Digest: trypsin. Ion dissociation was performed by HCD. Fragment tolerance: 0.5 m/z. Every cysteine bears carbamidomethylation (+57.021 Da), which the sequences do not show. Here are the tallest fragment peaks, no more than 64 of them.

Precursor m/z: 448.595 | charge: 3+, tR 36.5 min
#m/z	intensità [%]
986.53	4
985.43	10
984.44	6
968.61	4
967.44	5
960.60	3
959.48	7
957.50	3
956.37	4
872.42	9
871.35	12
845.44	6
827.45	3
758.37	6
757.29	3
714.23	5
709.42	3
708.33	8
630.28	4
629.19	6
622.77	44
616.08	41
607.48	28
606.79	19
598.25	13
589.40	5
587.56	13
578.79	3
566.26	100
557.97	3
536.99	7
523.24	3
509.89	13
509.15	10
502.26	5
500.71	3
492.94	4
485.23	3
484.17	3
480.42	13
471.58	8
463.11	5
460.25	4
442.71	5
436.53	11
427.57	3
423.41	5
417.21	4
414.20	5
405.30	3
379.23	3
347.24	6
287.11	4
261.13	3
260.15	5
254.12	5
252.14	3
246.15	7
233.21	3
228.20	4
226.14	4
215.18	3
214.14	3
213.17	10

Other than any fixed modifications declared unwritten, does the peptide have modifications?
The answer is no.

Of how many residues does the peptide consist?
The peptide has 12 residues.

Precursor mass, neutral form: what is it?
The value is 1342.763 Da, the product of (m/z − 1.00728) and 3.

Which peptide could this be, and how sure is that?
LGTINHTFLTVK (99%)

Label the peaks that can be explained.
246.15: y2+, 254.12: b3-H2O+, 347.24: y3+, 423.41: y7++, 460.25: y4+, 480.42: y8++, 587.56: y10++, 606.79: y11-H2O++, 607.48: y5+ or y11-NH3++, 616.08: y11++, 708.33: y6+, 709.42: y6+ isotope, 845.44: y7+, 959.48: y8+, 960.60: y8+ isotope